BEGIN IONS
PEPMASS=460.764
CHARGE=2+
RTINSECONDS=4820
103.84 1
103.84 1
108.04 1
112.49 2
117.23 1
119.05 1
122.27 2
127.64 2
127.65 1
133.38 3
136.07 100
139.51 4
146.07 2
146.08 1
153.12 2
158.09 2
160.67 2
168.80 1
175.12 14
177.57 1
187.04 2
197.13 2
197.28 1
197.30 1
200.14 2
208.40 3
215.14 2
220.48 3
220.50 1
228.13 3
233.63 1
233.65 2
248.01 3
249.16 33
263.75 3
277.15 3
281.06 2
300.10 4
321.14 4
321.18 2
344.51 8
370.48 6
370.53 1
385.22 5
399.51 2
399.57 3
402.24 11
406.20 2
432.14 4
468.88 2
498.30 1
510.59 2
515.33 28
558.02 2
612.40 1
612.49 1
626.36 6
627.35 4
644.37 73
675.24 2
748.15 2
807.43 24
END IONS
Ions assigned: 175.12: y1 +R; 402.24: y3 +NL; 515.33: y4 +I; 644.37: y5 +E; 807.43: y6 +Y; 277.15: b2 +LY; 406.20: b3 +E; 158.09: y1-NH3; 385.22: y3-NH3; 498.30: y4-NH3; 626.36: y5-H2O; 249.16: a2; 200.14: int IN-CO; 228.13: int IN; 136.07: Imm-Y
Proposed peptides:
1. LYEINLR (confidence 0.99)
Mods: none | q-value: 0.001 | From protein: CDP-diacylglycerol--serine O-phosphatidyltransferase PssA (pssA, P23830)

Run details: Experimental condition: material: cell-free expression reaction (PURE system); time: 16 h at 37 °C; extract: tryptic digest. Proteolytic enzyme: trypsin. Recorded on Q Exactive.